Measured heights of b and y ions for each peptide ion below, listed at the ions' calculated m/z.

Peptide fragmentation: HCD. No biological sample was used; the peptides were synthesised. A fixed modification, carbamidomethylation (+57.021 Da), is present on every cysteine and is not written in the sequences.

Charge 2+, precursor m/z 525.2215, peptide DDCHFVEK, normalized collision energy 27
[147.113:567] "y1";
[231.061:95] "b2";
[276.155:384] "y2";
[330.179:31] "y5^2+";
[375.224:240] "y3";
[391.092:99] "b3";
[410.195:999] "y6^2+";
[452.169:22] "b7^2+";
[467.708:712] "y7^2+";
[522.292:368] "y4";
[528.151:253] "b4";
[659.351:340] "y5";
[675.219:461] "b5";
[774.288:559] "b6";
[819.382:215] "y6";
[903.330:647] "b7";
[934.409:49] "y7"

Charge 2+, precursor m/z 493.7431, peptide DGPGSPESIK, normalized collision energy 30
[147.113:171] "y1";
[173.056:37] "b2";
[260.197:21] "y2";
[270.108:29] "b3";
[327.130:35] "b4";
[347.229:50] "y3";
[407.719:999] "y8^2+";
[414.162:29] "b5";
[436.230:75] "y9^2+";
[573.324:378] "y5";
[660.356:151] "y6";
[717.378:312] "y7";
[814.430:87] "y8"

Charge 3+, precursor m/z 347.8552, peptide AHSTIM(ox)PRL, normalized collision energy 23
[132.102:42] "y1";
[193.132:42] "y3^2+";
[209.103:130] "b2";
[255.637:8] "b5^2+";
[266.649:52] "y4^2+";
[288.203:16] "y2";
[296.135:39] "b3";
[323.191:10] "y5^2+";
[329.155:21] "b6^2+";
[385.256:999] "y3";
[397.183:250] "b4";
[510.267:385] "b5";
[532.291:379] "y4";
[657.302:10] "b6"

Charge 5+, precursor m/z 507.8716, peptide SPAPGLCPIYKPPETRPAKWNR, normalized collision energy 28
[175.119:28] "y1";
[185.092:170] "b2";
[256.129:130] "b3";
[289.162:6] "y2";
[343.530:51] "y8^3+";
[353.182:6] "b4";
[410.203:150] "b5";
[418.895:8] "y10^3+";
[451.246:211] "y11^3+";
[464.267:231] "y7^2+";
[475.241:14] "y3";
[493.944:37] "y12^3+";
[514.791:130] "y8^2+";
[523.287:274] "b6";
[548.299:66] "y13^3+";
[579.312:11] "y9^2+";
[585.993:60] "y14^3+";
[618.344:999] "y15^3+";
[621.326:11] "b17^3+";
[627.839:72] "y10^2+";
[671.688:75] "y16^3+";
[676.365:468] "y11^2+";
[683.318:53] "b7";
[709.382:13] "y17^3+";
[728.390:74] "y18^3+";
[740.413:66] "y12^2+";
[760.741:14] "y19^3+";
[821.944:164] "y13^2+";
[927.527:16] "y7"

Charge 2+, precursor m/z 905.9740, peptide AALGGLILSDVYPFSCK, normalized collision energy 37
[143.081:44] "b2";
[147.113:41] "y1";
[256.166:38] "b3";
[307.143:190] "y2";
[313.187:23] "b4";
[370.208:249] "b5";
[394.175:360] "y3";
[483.293:180] "b6";
[541.244:93] "y4";
[596.377:44] "b7";
[638.297:999] "y5";
[709.461:7] "b8";
[801.360:176] "y6";
[900.428:52] "y7";
[1015.455:31] "y8";
[1102.487:98] "y9";
[1215.571:73] "y10";
[1328.656:38] "y11";
[1555.782:6] "y14"